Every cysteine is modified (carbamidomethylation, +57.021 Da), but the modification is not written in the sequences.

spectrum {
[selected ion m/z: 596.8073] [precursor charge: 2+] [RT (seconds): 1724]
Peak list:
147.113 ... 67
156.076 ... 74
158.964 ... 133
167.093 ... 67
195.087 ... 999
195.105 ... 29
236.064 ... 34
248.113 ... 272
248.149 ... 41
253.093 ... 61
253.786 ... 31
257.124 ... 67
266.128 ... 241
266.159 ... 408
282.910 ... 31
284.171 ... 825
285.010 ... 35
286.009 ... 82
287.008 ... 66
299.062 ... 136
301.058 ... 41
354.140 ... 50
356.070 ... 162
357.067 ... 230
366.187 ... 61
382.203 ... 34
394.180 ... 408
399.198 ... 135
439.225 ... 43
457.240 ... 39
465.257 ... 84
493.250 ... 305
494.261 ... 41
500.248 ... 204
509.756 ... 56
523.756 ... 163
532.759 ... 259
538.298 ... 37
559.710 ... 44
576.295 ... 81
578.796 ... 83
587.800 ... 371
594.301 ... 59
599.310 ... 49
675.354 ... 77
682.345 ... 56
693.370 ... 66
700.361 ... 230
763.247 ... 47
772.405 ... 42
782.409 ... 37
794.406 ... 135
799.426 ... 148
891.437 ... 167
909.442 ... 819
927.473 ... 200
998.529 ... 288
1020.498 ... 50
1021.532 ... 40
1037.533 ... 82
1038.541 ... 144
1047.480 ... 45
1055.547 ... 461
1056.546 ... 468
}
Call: HGAQVTVTDHK (confidence 99%)
Calculated mass: 1191.5996 Da
Explained intensity: 81%
Bonds covered: 10 of 10
Protein match: UDP-N-acetylmuramoylalanine--D-glutamate ligase (murD, Q6MIF8)
Species: Bdellovibrio bacteriovorus
Neutral mass: 1191.600 Da
Fragment matches:
* 147.113 = y1
* 167.093 = a2
* 195.087 = b2
* 248.113 = b3-H2O
* 253.093 = internal-DH
* 257.124 = internal-GAQ
* 266.128 = b3
* 266.159 = y2-H2O
* 284.171 = y2
* 354.140 = internal-TDH
* 366.187 = a4
* 394.180 = b4
* 399.198 = y3
* 465.257 = a5
* 493.250 = b5
* 500.248 = y4
* 523.756 = b10^2
* 576.295 = b6-H2O
* 587.800 = precursor-H2O^2
* 594.301 = b6
* 599.310 = y5
* 675.354 = b7-H2O
* 682.345 = y6-H2O
* 693.370 = b7
* 700.361 = y6
* 782.409 = y7-NH3
* 794.406 = b8
* 799.426 = y7
* 891.437 = b9-H2O
* 909.442 = b9
* 927.473 = y8
* 998.529 = y9
* 1037.533 = y10-H2O
* 1038.541 = y10-NH3
* 1055.547 = y10
* 1056.546 = y10+i

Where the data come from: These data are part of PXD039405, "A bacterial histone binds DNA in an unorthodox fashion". The sample: organism: Bdellovibrio bacteriovorus; material: cells; extract: whole cell extract; method: Q Exactive, HCD, 120 min gradient. The digestion used trypsin. Dissociation method: HCD.